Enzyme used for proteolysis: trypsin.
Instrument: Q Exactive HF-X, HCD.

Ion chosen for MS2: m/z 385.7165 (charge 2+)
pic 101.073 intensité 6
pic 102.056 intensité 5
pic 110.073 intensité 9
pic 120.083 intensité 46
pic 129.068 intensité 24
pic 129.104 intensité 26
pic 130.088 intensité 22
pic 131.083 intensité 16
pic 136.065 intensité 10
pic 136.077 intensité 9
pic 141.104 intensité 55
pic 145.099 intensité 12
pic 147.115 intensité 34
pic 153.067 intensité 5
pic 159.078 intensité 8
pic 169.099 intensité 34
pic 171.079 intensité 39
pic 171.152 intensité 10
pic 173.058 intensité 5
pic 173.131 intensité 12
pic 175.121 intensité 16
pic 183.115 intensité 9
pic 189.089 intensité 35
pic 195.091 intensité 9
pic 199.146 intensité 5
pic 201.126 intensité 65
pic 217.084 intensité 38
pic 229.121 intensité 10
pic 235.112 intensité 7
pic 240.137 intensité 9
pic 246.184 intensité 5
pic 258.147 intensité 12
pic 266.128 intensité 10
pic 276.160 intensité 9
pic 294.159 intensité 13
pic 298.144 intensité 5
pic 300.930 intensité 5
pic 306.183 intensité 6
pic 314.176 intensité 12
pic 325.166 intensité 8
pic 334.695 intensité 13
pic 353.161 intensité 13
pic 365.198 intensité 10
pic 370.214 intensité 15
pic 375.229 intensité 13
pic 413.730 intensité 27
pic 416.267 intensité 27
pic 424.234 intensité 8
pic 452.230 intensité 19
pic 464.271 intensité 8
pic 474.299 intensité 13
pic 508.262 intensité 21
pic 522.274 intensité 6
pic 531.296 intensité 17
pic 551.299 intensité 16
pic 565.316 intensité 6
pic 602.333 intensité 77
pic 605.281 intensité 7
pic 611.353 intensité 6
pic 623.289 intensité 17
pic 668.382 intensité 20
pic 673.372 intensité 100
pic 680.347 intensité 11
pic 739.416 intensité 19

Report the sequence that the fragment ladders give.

At charge 2+, a precursor m/z of 385.7165 gives a neutral mass of 769.418 Da.

y ions in order from the C-terminus, measured from water plus a proton (19.018):
y1 175.121: +156.103 = R
y3 416.267: +241.146 = maybe L/I + Q; order not shown
y4 531.296: +115.029 = D
y5 602.333: +71.037 = A
y6 673.372: +71.039 = A
The gap from the last y ion to the whole peptide (MH+) is 97.05, which corresponds to P

b ions read from the N-terminal end; the starting point is a proton (1.007):
b2 169.099: +168.092 = maybe A + P; order not shown
b3 240.137: +71.038 = A

Sequence with mass gaps: PAAD<gap 241.146>R.

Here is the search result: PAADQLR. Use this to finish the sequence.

241.146 = QL (calculated 241.143)
Calculated mass 769.408 Da; observed 769.418 Da.

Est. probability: 95%
Peak identities: y1 175.121 | y3 416.267 | y4 531.296 | y5 602.333 | y6 673.372 | b2 169.099 | b3 240.137 | a2 141.104 | immonium Q 101.073